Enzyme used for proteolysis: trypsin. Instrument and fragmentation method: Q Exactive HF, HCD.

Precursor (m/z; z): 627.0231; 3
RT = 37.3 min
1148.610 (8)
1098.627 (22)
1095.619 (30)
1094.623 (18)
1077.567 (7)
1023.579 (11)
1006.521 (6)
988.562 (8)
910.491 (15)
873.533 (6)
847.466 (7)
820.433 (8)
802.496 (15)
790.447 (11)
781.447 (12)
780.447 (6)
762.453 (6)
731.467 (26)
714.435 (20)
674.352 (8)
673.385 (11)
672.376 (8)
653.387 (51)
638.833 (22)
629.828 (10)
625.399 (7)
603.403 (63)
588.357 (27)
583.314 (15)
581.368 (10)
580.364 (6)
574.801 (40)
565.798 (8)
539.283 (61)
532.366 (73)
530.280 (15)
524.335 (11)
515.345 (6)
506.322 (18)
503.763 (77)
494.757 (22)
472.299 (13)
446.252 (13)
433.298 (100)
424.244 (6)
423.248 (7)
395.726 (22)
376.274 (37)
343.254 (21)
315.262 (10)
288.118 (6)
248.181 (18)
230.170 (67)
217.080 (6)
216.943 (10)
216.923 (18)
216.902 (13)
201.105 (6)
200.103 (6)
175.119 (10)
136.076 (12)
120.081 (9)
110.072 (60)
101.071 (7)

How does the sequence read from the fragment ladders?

The uncharged mass of the precursor at m/z 627.0231 (3+) is 1878.047 Da.

y ladder as read from the C-terminus, with water plus a proton (19.018) as the base:
y1 376.274: +357.256 = K(+229.16)
y2 433.298: +57.024 = G
y3 532.366: +99.068 = V
y4 603.403: +71.037 = A
y5 731.467: +128.064 = Q
y6 802.496: +71.029 = A
y7 873.533: +71.037 = A
y8 988.562: +115.029 = D
Last y ion to MH+: 890.49 = an open gap

b ions in order from the N-terminus, measured from a proton (1.007):
b1 343.254: +342.247 = L/I with the terminal +229.16
b2 506.322: +163.068 = Y
b3 653.387: +147.065 = F
b4 790.447: +137.060 = H
b6 1006.521: +216.074 = maybe D + T, or E + S; order not shown
b7 1077.567: +71.046 = A
b8 1148.610: +71.043 = A

Given the precursor mass, the b ion at 790.447 and the y ion at 988.562 break bonds that are 101.05 apart: T

The assignment is [+229.1629]-LYFHTDAAQAVGK[+229.1629], and calculation gives its mass as 1878.041 Da. Telling L from I takes more than these masses.

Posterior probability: 0.99
Interpreted peaks: 101.071: immonium Q | 110.072: immonium H | 120.081: immonium F | 136.076: immonium Y | 200.103: int AQ | 217.080: int TD | 230.170: whole tag | 288.118: int TDA | 315.262: a1 | 343.254: b1 | 376.274: y1 | 395.726: b4^2+ | 433.298: y2 | 446.252: b5^2+ | 494.757: b6-H2O^2+ | 503.763: b6^2+ | 506.322: b2 | 515.345: y3-NH3 | 530.280: b7-H2O^2+ | 532.366: y3 | 539.283: b7^2+ | 565.798: b8-H2O^2+ | 574.801: b8^2+ | 603.403: y4 | 625.399: a3 | 629.828: b9-H2O^2+ | 638.833: b9^2+ | 653.387: b3 | 674.352: b10^2+ | 714.435: y5-NH3 | 731.467: y5 | 762.453: a4 | 790.447: b4 | 802.496: y6 | 873.533: y7 | 988.562: y8 | 1006.521: b6 | 1077.567: b7 | 1148.610: b8